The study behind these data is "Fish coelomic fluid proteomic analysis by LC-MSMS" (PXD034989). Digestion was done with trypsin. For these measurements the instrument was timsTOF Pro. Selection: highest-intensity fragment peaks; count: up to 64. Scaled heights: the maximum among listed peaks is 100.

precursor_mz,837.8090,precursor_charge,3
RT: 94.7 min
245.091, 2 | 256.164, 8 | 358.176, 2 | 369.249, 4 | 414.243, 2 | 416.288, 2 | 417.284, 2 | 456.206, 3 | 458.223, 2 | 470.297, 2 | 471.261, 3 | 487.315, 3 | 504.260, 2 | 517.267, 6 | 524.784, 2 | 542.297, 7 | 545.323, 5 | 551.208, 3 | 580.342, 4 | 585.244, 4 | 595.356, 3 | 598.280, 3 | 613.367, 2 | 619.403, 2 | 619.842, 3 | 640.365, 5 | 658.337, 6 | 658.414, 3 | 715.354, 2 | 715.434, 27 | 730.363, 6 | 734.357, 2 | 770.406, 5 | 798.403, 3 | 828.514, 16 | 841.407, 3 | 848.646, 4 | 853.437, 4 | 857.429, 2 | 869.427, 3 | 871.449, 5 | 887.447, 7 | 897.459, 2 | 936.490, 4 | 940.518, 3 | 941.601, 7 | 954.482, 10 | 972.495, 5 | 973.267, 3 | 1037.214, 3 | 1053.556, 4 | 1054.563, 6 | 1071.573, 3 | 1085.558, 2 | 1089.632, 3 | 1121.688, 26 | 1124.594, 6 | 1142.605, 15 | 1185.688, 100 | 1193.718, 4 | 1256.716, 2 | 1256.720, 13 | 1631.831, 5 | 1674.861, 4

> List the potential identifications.
GVVLTQDGTTVAIAPM[Oxidation]LLGIEVGLK
Confidence in the match: near certain
Alternatives: -

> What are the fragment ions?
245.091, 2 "unknown" | 256.164, 8 "b3" | 358.176, 2 "internal-PM[Oxidation]L" | 369.249, 4 "b4" | 414.243, 2 "unknown" | 416.288, 2 "y4" | 417.284, 2 "unknown" | 456.206, 3 "unknown" | 458.223, 2 "internal-LTQD" | 470.297, 2 "b5" | 471.261, 3 "internal-PM[Oxidation]LL" | 487.315, 3 "unknown" | 504.260, 2 "unknown" | 517.267, 6 "unknown" | 524.784, 2 "unknown" | 542.297, 7 "unknown" | 545.323, 5 "y5" | 551.208, 3 "unknown" | 580.342, 4 "b6-H2O" | 585.244, 4 "unknown" | 595.356, 3 "unknown" | 598.280, 3 "unknown" | 613.367, 2 "unknown" | 619.403, 2 "unknown" | 619.842, 3 "unknown" | 640.365, 5 "unknown" | 658.337, 6 "unknown" | 658.414, 3 "y6" | 715.354, 2 "unknown" | 715.434, 27 "y7" | 730.363, 6 "unknown" | 734.357, 2 "unknown" | 770.406, 5 "b8" | 798.403, 3 "unknown" | 828.514, 16 "y8" | 841.407, 3 "unknown" | 848.646, 4 "unknown" | 853.437, 4 "b9-H2O" | 857.429, 2 "unknown" | 869.427, 3 "unknown" | 871.449, 5 "b9" | 887.447, 7 "unknown" | 897.459, 2 "unknown" | 936.490, 4 "unknown" | 940.518, 3 "unknown" | 941.601, 7 "y9" | 954.482, 10 "b10-H2O" | 972.495, 5 "b10" | 973.267, 3 "unknown" | 1037.214, 3 "unknown" | 1053.556, 4 "b11-H2O" | 1054.563, 6 "unknown" | 1071.573, 3 "b11" | 1085.558, 2 "unknown" | 1089.632, 3 "unknown" | 1121.688, 26 "y11-CH4SO" | 1124.594, 6 "b12-H2O" | 1142.605, 15 "b12" | 1185.688, 100 "y11" | 1193.718, 4 "unknown" | 1256.716, 2 "unknown" | 1256.720, 13 "y12" | 1631.831, 5 "unknown" | 1674.861, 4 "unknown"

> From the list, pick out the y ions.
y4, y5, y6, y7, y8, y9, y11 and y12.

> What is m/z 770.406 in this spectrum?
The annotation at m/z 770.406 is b8, which stands for the first 8 residues (GVVLTQDG), charge 1+.

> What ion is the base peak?
m/z 1185.688, ion y11, the last 11 residues (PMLLGIEVGLK), charge 1+.

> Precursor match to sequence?
+0.9 ppm, based on a calculated m/z of 837.8083.